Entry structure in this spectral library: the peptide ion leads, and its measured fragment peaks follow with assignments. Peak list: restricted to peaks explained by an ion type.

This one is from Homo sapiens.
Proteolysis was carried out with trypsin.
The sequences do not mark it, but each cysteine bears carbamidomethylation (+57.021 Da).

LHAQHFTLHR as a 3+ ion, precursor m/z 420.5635
mass 120.08, h 100.0, assignment F immonium
mass 158.09, h 11.7, assignment y1-NH3
mass 175.12, h 63.8, assignment y1
mass 251.15, h 10.2, assignment b2
mass 405.73, h 10.2, assignment y6²⁺
mass 526.31, h 21.1, assignment y4
mass 673.38, h 14.9, assignment y5
mass 1146.59, h 18.8, assignment y9
Confidence in the match: 0.99

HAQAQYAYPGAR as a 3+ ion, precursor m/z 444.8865
mass 136.08, h 100.0, assignment Y immonium
mass 175.12, h 22.7, assignment y1
mass 200.62, h 19.2, assignment y4²⁺
mass 209.10, h 7.3, assignment b2
mass 303.18, h 8.7, assignment y3
mass 319.15, h 7.9, assignment b3-H2O
mass 337.16, h 10.0, assignment b3
mass 383.20, h 9.2, assignment y4-NH3
mass 400.23, h 71.4, assignment y4
mass 408.20, h 10.9, assignment b4
mass 536.26, h 40.8, assignment b5
mass 563.29, h 22.7, assignment y5
mass 634.33, h 18.2, assignment y6
mass 699.32, h 23.7, assignment b6
mass 770.36, h 14.0, assignment b7
mass 797.39, h 14.3, assignment y7
Confidence in the match: 0.99

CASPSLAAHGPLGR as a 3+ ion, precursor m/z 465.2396
mass 133.04, h 35.5, assignment a1
mass 175.12, h 100.0, assignment y1
mass 204.08, h 90.1, assignment a2
mass 232.08, h 43.5, assignment b2
mass 499.30, h 94.2, assignment y5
mass 636.35, h 74.4, assignment y6
mass 707.39, h 46.7, assignment y7
mass 778.43, h 61.8, assignment y8
mass 1075.60, h 68.3, assignment y11
mass 1162.63, h 39.8, assignment y12
Confidence in the match: 0.99

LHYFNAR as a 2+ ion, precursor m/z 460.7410
mass 120.08, h 13.5, assignment F immonium
mass 136.08, h 11.2, assignment Y immonium
mass 158.09, h 4.0, assignment y1-NH3
mass 175.12, h 17.6, assignment y1
mass 223.16, h 10.6, assignment a2
mass 246.16, h 3.4, assignment y2
mass 251.15, h 30.8, assignment b2
mass 273.13, h 6.5, assignment HY-CO internal
mass 301.13, h 5.6, assignment HY internal
mass 414.22, h 4.4, assignment b3
mass 507.27, h 26.4, assignment y4
mass 670.33, h 100.0, assignment y5
mass 807.39, h 49.8, assignment y6
Confidence in the match: 0.99